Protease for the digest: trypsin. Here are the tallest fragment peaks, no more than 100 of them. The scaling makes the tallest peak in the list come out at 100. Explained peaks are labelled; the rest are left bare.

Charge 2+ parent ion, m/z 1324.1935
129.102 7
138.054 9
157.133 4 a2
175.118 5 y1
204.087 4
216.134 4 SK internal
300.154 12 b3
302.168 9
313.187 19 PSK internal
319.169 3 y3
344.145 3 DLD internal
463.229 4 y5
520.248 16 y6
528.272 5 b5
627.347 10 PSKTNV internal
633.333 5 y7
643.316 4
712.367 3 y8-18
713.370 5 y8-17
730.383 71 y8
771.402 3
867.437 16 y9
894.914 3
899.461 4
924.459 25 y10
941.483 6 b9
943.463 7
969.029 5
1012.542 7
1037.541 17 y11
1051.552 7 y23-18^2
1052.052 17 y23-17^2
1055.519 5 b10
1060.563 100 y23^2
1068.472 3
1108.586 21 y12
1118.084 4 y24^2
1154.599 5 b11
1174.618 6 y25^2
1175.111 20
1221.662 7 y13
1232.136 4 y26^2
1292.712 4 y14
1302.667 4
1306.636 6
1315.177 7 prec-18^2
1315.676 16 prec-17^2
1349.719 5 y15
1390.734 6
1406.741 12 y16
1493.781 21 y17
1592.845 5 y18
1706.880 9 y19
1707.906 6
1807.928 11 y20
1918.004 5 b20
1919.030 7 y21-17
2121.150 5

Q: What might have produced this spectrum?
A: ALDLDPSKTNVSGGAIALGHPLGGSGSR (confidence 99%)